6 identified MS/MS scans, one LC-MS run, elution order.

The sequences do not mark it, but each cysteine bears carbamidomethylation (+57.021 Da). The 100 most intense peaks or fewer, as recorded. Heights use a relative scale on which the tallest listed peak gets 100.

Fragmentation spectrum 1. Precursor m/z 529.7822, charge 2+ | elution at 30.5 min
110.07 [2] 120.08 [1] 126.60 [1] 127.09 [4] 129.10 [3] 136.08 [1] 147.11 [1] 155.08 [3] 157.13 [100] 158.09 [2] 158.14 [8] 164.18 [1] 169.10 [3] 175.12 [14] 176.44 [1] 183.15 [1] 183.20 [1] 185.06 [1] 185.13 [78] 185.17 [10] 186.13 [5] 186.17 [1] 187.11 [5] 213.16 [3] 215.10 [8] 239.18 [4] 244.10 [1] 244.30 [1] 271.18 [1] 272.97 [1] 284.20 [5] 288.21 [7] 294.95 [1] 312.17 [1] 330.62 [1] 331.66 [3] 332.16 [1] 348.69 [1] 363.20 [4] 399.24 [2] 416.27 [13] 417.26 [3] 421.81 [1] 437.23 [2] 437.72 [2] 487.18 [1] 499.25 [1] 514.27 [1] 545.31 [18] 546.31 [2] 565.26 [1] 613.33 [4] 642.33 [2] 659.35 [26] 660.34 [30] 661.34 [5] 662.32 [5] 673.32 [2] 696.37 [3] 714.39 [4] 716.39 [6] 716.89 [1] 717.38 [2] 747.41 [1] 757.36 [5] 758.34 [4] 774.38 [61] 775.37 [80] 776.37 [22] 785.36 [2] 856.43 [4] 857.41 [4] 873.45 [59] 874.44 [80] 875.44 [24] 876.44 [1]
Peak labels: 175.12 y1; 288.21 y2; 416.27 y3; 545.31 y4; 660.34 y5; 775.37 y6; 874.44 y7; 437.72 y7++; 185.13 b2; 284.20 b3; 158.09 y1-NH3; 271.18 y2-NH3; 399.24 y3-NH3; 642.33 y5-H2O; 757.36 y6-H2O; 758.34 y6-NH3; 856.43 y7-H2O; 857.41 y7-NH3; 157.13 a2; 185.17 internal LV-CO; 187.11 internal VD-CO; 213.16 internal LV; 215.10 internal VD; 158.14 a2 isotope; 186.13 b2 isotope; 186.17 internal LV-CO isotope; 546.31 y4 isotope; 661.34 y5 isotope; 776.37 y6 isotope; 875.44 y7 isotope; 876.44 y7 2nd isotope
Proposed sequence: ALVDN(+0.98)EQLR
Posterior probability: 0.99

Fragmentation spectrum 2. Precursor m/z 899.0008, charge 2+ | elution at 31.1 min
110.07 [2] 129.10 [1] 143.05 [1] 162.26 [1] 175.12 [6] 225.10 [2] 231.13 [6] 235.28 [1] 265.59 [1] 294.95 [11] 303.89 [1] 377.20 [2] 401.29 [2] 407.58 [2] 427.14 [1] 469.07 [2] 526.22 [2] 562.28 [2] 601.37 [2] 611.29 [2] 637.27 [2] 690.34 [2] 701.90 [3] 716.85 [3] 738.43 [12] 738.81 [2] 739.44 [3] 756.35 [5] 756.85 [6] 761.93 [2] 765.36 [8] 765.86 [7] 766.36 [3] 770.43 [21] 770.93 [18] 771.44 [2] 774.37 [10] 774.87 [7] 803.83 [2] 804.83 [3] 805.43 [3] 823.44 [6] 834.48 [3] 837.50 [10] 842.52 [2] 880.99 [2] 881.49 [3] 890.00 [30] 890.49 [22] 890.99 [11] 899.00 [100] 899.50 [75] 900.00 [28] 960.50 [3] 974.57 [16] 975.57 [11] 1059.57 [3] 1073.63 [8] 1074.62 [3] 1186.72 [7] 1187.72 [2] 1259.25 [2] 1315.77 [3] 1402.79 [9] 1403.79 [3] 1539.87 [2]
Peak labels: 175.12 y1; 401.29 y3; 601.37 y5; 738.43 y6; 837.50 y7; 974.57 y8; 1073.63 y9; 1186.72 y10; 1315.77 y11; 1402.79 y12; 701.90 y12++; 1539.87 y13; 770.43 y13++; 834.48 y14++; 611.29 b5; 823.44 b7; 960.50 b8; 1059.57 b9; 761.93 y13-NH3++; 377.20 b3-H2O; 805.43 b7-H2O; 690.34 b12-NH3++; 890.00 p-H2O++; 899.00 p++; 225.10 internal HS; 110.07 imm H; 739.44 y6 isotope; 770.93 y13++ isotope; 890.49 p-H2O++ isotope; 890.99 p-H2O++ 2nd isotope; 899.50 p++ isotope; 900.00 p++ 2nd isotope; 975.57 y8 isotope; 1074.62 y9 isotope; 1187.72 y10 isotope; 1403.79 y12 isotope
Proposed sequence: EKHSELVHVHAELLR
Posterior probability: 0.99

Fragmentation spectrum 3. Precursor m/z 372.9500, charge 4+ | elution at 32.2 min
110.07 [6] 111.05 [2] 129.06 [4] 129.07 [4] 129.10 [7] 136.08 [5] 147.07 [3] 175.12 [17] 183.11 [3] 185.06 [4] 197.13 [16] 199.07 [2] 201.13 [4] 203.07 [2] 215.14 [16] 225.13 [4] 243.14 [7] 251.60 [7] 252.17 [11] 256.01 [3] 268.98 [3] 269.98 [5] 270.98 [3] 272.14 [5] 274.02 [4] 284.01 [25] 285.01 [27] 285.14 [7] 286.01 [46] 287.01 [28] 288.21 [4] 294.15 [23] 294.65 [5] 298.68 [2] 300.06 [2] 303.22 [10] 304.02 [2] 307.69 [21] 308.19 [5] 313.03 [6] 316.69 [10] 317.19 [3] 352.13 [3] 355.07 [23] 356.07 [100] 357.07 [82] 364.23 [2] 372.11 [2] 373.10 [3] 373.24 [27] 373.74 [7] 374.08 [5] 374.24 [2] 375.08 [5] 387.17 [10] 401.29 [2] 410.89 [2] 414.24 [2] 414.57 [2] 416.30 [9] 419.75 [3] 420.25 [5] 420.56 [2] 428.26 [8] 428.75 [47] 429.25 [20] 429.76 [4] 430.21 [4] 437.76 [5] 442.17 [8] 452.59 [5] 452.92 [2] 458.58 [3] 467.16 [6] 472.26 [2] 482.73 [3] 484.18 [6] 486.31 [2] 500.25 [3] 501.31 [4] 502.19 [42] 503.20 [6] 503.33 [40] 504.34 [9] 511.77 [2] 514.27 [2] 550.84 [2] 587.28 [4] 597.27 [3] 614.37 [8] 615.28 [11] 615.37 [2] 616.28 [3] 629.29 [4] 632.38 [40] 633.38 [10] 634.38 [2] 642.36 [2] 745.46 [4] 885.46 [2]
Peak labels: 175.12 y1; 303.22 y2; 416.30 y3; 503.33 y4; 252.17 y4++; 632.38 y5; 316.69 y5++; 745.46 y6; 437.76 y7++; 420.25 y10+++; 458.58 y11+++; 387.17 b3; 502.19 b4; 251.60 b4++; 615.28 b5; 486.31 y4-NH3; 614.37 y5-H2O; 307.69 y5-H2O++; 364.23 y6-H2O++; 428.75 y7-H2O++; 484.18 b4-H2O; 597.27 b5-H2O; 203.07 a2; 587.28 a5; 500.25 internal DRDL; 514.27 internal RDLQ(+0.98); 308.19 y5-H2O++ isotope; 317.19 y5++ isotope; 429.25 y7-H2O++ isotope; 429.76 y7-H2O++ 2nd isotope; 504.34 y4 isotope; 616.28 b5 isotope; 633.38 y5 isotope; 634.38 y5 2nd isotope
Proposed sequence: DDRDLQ(+0.98)IESLKR
Posterior probability: 0.99

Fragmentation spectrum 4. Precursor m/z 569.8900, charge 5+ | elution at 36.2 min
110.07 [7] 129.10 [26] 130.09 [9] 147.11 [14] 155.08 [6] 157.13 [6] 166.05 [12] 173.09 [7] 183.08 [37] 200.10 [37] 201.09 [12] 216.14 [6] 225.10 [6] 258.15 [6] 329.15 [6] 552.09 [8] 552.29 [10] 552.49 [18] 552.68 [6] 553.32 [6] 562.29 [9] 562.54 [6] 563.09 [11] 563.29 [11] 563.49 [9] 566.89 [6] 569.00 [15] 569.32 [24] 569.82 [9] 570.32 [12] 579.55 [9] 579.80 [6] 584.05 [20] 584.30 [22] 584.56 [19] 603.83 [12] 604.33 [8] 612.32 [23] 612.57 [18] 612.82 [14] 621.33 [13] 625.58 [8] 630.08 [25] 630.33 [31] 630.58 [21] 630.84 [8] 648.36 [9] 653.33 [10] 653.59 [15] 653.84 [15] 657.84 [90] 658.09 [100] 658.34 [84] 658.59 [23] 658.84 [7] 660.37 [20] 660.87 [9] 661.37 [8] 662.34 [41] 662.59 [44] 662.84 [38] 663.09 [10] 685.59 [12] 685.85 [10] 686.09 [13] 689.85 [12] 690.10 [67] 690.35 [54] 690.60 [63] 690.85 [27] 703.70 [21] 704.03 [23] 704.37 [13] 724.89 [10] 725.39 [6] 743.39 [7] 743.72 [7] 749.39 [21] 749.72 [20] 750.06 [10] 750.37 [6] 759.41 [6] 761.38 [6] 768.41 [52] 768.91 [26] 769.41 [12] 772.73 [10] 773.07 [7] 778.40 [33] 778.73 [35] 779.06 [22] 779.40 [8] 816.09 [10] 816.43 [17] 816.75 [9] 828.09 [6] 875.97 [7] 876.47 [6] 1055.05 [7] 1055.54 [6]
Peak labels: 147.11 y1; 648.36 y6; 603.83 y11++; 660.37 y12++; 724.89 y13++; 768.41 y14++; 875.97 y16++; 1055.05 y19++; 703.70 y19+++; 749.39 y20+++; 778.40 y21+++; 816.09 y22+++; 200.10 b2; 329.15 b3; 129.10 y1-H2O; 130.09 y1-NH3; 258.15 y2-H2O; 759.41 y14-H2O++; 183.08 b2-NH3; 110.07 imm H; 604.33 y11++ isotope; 660.87 y12++ isotope; 661.37 y12++ 2nd isotope; 704.03 y19+++ isotope; 704.37 y19+++ 2nd isotope; 725.39 y13++ isotope; 749.72 y20+++ isotope; 750.06 y20+++ 2nd isotope; 768.91 y14++ isotope; 769.41 y14++ 2nd isotope; 778.73 y21+++ isotope; 779.06 y21+++ 2nd isotope; 779.40 y21+++ 3rd isotope; 816.43 y22+++ isotope; 876.47 y16++ isotope; 1055.54 y19++ isotope
Proposed sequence: AQEALSHTEQSKSELSSRLDTLSAEK
Posterior probability: 0.90

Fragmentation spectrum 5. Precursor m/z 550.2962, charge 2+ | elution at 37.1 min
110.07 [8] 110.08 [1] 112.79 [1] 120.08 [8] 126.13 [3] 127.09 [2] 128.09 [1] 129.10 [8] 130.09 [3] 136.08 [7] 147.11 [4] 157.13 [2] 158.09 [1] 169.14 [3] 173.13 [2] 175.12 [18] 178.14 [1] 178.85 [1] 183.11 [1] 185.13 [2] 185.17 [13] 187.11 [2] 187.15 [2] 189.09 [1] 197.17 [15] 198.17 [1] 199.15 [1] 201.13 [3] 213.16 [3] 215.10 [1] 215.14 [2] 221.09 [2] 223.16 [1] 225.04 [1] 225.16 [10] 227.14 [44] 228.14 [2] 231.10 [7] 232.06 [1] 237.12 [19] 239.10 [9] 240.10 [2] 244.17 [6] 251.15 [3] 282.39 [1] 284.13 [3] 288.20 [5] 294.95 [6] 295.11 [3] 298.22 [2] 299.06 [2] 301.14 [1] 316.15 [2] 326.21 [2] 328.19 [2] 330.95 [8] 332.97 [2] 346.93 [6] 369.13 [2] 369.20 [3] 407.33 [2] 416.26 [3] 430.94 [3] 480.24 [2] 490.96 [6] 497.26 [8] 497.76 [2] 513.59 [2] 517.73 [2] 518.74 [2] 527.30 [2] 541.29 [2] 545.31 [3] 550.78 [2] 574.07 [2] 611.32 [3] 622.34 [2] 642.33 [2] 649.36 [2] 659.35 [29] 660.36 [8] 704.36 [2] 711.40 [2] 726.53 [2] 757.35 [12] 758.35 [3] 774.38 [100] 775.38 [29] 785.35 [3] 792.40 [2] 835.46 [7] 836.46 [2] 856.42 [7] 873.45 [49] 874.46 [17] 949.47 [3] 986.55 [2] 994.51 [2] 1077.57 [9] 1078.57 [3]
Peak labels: 175.12 y1; 288.20 y2; 416.26 y3; 545.31 y4; 659.35 y5; 774.38 y6; 873.45 y7; 227.14 b2; 326.21 b3; 158.09 y1-NH3; 527.30 y4-H2O; 642.33 y5-NH3; 757.35 y6-NH3; 856.42 y7-NH3; 199.15 a2; 298.22 a3; 541.29 p-H2O++; 185.17 internal LV-CO; 187.11 internal VD-CO; 213.16 internal LV; 215.10 internal VD; 328.19 internal LVD; 228.14 b2 isotope; 660.36 y5 isotope; 758.35 y6-NH3 isotope; 775.38 y6 isotope; 874.46 y7 isotope
Proposed sequence: (+42.01)-ALVDNEQLR
Posterior probability: 0.99

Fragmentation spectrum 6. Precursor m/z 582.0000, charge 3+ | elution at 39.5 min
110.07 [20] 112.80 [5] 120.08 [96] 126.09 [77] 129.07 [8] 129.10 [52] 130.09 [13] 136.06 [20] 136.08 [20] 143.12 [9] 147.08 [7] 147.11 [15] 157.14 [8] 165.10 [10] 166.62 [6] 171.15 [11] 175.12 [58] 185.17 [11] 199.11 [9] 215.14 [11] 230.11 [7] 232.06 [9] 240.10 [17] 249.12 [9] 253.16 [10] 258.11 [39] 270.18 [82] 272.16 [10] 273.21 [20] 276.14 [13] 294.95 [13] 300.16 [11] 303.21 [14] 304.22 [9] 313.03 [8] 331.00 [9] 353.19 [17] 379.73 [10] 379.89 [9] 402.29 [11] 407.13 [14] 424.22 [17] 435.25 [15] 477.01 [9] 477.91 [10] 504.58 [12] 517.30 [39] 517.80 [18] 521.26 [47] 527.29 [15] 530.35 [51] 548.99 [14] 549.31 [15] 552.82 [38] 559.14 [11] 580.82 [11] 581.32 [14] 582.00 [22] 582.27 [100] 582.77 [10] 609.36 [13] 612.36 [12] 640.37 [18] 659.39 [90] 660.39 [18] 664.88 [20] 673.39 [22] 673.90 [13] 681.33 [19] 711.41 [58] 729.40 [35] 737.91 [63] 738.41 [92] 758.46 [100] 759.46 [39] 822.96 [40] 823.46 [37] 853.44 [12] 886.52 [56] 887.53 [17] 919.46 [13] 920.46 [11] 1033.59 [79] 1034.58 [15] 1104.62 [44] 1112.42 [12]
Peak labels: 175.12 y1; 303.21 y2; 402.29 y3; 530.35 y4; 659.39 y5; 758.46 y6; 379.73 y6++; 886.52 y7; 1033.59 y8; 517.30 y8++; 1104.62 y9; 552.82 y9++; 609.36 y10++; 673.39 y11++; 737.91 y12++; 270.18 b2; 527.29 b4; 640.37 b5; 711.41 b6; 435.25 y7-NH3++; 664.88 y11-NH3++; 729.40 y12-NH3++; 253.16 b2-NH3; 582.00 p+++; 230.11 internal EQ-CO; 240.10 internal EQ-H2O; 258.11 internal EQ; 276.14 internal FQ; 120.08 imm F; 517.80 y8++ isotope; 673.90 y11++ isotope; 738.41 y12++ isotope; 759.46 y6 isotope; 887.53 y7 isotope
Proposed sequence: (+42.01)-VKEQLAFQVEQVKR
Posterior probability: 0.98

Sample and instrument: The biological material was derived from Homo sapiens. The protease used was trypsin. Method used for fragmentation: HCD.